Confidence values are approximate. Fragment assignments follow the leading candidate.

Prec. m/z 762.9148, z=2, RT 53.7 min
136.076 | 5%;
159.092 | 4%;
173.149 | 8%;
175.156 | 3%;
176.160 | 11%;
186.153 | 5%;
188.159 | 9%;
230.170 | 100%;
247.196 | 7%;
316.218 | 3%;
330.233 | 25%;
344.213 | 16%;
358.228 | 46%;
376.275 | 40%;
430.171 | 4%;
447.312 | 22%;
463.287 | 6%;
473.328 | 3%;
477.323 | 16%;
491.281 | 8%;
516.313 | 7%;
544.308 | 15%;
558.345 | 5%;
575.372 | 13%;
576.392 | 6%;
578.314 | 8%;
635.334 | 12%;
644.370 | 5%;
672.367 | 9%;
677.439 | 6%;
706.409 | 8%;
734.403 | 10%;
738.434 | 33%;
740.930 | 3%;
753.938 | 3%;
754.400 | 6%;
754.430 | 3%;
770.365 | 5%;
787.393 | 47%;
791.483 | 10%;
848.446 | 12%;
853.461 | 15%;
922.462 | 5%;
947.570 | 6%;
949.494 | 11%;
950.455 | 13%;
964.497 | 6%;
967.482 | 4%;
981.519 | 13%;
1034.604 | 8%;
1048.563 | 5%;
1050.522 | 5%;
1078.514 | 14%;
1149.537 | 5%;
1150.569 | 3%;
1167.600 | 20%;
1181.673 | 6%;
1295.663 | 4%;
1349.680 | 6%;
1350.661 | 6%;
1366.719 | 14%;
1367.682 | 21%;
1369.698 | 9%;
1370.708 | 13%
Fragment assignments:
ion	m/z
y1	376.275
y2	447.312
y3	575.372
y4	738.434
y5	853.461
y6	981.519
y7	1167.600
b1	358.228
b2	544.308
b3	672.367
b4	787.393
b5	950.455
b6	1078.514
y3-17	558.345
y6-17	964.497
y7-17	1150.569
b4-17	770.365
a1	330.233
a2	516.313
a3	644.370
a5	922.462
a6	1050.522
prec-17^2	754.400
internal-WQD	430.171
Imm-Y	136.076
Imm-W	159.092
whole tag	230.170
Peptide call: (tmt)-QWQDYQAK(tmt) 99%
PTMs: a TMT 6/10/11-plex tag on the N-terminus and a TMT 6/10/11-plex tag on K8
Molecular formula: C64[13C]8H107N15[15N]2O19
Theoretical neutral mass: 1523.8138 Da
Intensity explained: 62%
Cleavages seen: 7 of 7
Observed mass: 1523.815 Da
Stretches of unproven order: none

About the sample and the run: The specimen is from Drosophila melanogaster. Sample details: material: embryos; time: 18-24 h after egg laying; extract: anti-HA immunoprecipitation; mixed conditions: BRWD3-HA IP and Oregon-R control IP, 3 replicates each. enzyme=trypsin. Mass spectrometer Orbitrap Fusion, fragmentation HCD.